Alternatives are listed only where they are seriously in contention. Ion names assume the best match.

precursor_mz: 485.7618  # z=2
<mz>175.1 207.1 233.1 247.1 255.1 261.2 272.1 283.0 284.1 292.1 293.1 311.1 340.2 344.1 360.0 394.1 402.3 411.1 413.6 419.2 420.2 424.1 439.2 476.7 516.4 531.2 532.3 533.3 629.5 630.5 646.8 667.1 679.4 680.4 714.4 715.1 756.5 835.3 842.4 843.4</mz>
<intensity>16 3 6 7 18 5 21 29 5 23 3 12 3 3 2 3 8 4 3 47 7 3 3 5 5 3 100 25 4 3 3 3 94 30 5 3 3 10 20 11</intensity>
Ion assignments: y1 +R (175.1), y2 +P (272.1), y3 +F (419.2), y4 +L (532.3), y5 +F (679.4), y5^2+ (340.2), y6 +Y (842.4), b3 +GAY (292.1), b4 +F (439.2), y2-17 (255.1), a4 (411.1), prec-18^2+ (476.7), y3 iso1 (420.2), y4 iso1 (533.3), y5 iso1 (680.4), y6 iso1 (843.4)
Proposed sequence: GAYFLFPR, 99%
Calculated monoisotopic mass: 969.5072 Da
Share of listed intensity explained: 76%
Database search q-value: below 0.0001
Source protein: (R)-2-hydroxyglutaryl-CoA dehydratase activator (hgdC, D6GTN4)
Residues: 90-97
Species: Filifactor alocis
Stretches of unproven order: G1-A2

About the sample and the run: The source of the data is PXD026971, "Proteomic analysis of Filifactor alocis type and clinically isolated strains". organism=Filifactor alocis. Recorded for this sample: material: cells; medium: fastidious anaerobe agar; time: 3 days; extract: tryptic digest (PreOmics iST). Proteins were cut into peptides with trypsin. The instrument was Orbitrap Fusion, and the fragmentation method was HCD. Fragment m/z values are accurate only to about 0.5.